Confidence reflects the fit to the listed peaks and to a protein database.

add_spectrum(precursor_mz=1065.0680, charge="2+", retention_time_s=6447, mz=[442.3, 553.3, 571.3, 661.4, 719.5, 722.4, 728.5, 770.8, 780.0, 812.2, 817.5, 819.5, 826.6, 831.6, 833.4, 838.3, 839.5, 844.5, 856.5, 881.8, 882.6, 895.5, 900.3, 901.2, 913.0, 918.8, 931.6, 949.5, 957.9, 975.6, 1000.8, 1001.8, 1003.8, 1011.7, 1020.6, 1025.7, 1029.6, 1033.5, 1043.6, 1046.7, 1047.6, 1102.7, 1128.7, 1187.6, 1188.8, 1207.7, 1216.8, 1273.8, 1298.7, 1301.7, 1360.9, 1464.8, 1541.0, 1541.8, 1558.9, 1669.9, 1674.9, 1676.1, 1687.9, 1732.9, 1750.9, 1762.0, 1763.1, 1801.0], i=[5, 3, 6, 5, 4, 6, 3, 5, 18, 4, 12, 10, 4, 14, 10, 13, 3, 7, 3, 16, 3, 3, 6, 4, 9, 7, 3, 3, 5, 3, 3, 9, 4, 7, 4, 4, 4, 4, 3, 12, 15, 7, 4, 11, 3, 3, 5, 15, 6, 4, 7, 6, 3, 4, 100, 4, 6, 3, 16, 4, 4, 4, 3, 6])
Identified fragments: b5-18 at 553.3 | b5 at 571.3 | y7 at 661.4 | y17^2+ at 780.0 | y9 at 831.6 | b8-18 at 838.3 | y18^2+ at 844.5 | b8 at 856.5 | b9-18 at 895.5 | y11 at 1001.8 | y12 at 1102.7 | b11 at 1128.7 | y13 at 1216.8 | y14 at 1273.8 | b13 at 1298.7 | y15 at 1360.9 | y17-18 at 1541.0 | y17-17 at 1541.8 | y17 at 1558.9 | y18-18 at 1669.9 | y18 at 1687.9 | y19 at 1801.0
Sequence: NTIIEPTSGNTGIGLAMVAAAK
Confidence: confident, 99%
PTMs: none
Monoisotopic mass: 2128.1198 Da
Explained intensity: 52%
Protein match: Cysteine synthase (cysK, P37887)
Taxon: Bacillus subtilis
Observed mass: 2128.121 Da
Stretches of unproven order: N1-I3, P6-T7, G12-I13, G14-L15, A16-K22

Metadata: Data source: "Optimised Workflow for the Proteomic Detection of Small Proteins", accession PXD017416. The material is from Bacillus subtilis subsp. subtilis str. 168. Experimental condition: strain: 168 trp+; material: cells; extract: trypsin digest; method: LTQ Orbitrap Elite, CID. enzyme=trypsin. For these spectra the fragmentation method was CID. Fragment m/z values are accurate only to about 0.5.